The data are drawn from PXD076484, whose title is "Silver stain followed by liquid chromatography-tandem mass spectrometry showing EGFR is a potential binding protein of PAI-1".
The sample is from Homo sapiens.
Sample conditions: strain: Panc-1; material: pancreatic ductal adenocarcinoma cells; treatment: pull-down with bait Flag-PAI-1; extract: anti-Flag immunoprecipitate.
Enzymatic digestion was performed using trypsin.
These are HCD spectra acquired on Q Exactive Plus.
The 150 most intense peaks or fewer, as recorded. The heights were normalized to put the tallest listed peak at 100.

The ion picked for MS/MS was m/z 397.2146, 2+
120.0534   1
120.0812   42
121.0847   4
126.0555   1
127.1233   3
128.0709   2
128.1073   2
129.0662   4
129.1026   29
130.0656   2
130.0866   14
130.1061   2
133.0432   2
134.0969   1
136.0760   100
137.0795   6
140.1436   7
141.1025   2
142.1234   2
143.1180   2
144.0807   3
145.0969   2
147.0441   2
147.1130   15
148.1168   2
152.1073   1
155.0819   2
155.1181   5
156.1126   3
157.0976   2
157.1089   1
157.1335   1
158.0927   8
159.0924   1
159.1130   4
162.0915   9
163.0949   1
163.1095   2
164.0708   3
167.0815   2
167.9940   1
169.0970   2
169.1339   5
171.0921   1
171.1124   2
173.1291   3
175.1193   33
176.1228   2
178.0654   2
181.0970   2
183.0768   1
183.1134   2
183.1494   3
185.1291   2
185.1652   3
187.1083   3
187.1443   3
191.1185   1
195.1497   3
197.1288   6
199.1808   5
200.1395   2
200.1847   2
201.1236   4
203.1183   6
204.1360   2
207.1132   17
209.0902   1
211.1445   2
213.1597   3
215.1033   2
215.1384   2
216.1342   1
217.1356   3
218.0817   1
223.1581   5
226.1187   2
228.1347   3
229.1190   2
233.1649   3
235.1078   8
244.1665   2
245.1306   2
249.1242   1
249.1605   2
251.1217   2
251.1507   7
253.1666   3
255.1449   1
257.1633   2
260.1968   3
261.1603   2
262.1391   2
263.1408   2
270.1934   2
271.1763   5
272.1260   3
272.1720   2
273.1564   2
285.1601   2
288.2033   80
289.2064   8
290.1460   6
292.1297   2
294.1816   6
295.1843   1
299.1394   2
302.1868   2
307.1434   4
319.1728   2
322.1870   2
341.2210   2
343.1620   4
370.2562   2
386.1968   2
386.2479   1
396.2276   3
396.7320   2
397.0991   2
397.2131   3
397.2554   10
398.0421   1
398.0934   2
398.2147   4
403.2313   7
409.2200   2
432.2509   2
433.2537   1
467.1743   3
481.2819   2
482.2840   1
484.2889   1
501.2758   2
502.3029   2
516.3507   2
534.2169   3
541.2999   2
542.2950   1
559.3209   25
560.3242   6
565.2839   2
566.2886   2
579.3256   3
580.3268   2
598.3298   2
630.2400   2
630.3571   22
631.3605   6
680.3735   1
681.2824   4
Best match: AYGVLDR
Probability: 80%
Neutral mass: 792.415 Da
Explained peaks: 136.0760 Y immonium; 175.1193 y(1); 559.3209 y(5); 207.1132 a(2); 235.1078 b(2); 158.0927 y(1)-17; 403.2313 y(3); 137.0795 Y immonium+i; 560.3242 y(5)+i; 290.1460 y(2); 397.2131 precursor(2+); 176.1228 y(1)+i; 502.3029 y(4); 292.1297 b(3); 542.2950 y(5)-17; 484.2889 y(4)-18; 157.1089 y(1)-18